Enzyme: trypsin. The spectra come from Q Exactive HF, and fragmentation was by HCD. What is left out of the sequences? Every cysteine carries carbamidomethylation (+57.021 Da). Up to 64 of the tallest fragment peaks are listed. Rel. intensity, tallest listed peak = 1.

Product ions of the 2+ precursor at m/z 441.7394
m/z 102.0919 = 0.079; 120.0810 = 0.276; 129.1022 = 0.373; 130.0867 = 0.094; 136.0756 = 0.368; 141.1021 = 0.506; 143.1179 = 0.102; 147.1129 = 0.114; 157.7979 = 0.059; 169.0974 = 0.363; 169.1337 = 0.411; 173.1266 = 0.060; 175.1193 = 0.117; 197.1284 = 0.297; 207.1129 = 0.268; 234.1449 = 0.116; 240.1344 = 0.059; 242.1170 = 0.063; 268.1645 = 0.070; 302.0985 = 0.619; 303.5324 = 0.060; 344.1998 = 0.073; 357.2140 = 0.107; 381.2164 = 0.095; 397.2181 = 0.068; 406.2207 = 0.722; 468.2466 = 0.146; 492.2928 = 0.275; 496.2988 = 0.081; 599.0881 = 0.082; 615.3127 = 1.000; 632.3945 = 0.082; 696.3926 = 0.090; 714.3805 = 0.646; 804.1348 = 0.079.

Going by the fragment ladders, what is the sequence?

The neutral mass of the precursor (m/z 441.7394, 2+) is 881.464 Da.

The y series goes from the C-terminus, and its starting value is water plus a proton (19.018):
y1 147.1129: +128.0951 = K
y2 234.1449: +87.0320 = S
y3 381.2164: +147.0715 = F
y4 468.2466: +87.0302 = S
y5 615.3127: +147.0661 = F
y6 714.3805: +99.0678 = V
MH+ minus the last y ion: 168.09 = perhaps A + P (order unknown)

b ions read from the N-terminal end; the starting point is a proton (1.007):
b2 169.0974: +168.0901 = perhaps A + P (order unknown)
b3 268.1645: +99.0671 = V

Putting the steps together: {168.0901}VFSFSK. This is not a full sequence.

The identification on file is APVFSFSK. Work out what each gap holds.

168.0901 Da is AP, whose residues add up to 168.090.
Peptide mass: 881.465 Da (calculated).

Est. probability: 0.99
Matched peaks: 120.08 [Imm-F] | 129.10 [y1-18] | 130.09 [y1-17] | 141.10 [a2] | 147.11 [y1] | 169.10 [b2] | 169.13 [int PV-28] | 197.13 [int PV] | 234.14 [y2] | 268.16 [b3] | 344.20 [int PVF] | 381.22 [y3] | 397.22 [b4-18] | 406.22 [y7^2+] | 468.25 [y4] | 615.31 [y5] | 714.38 [y6]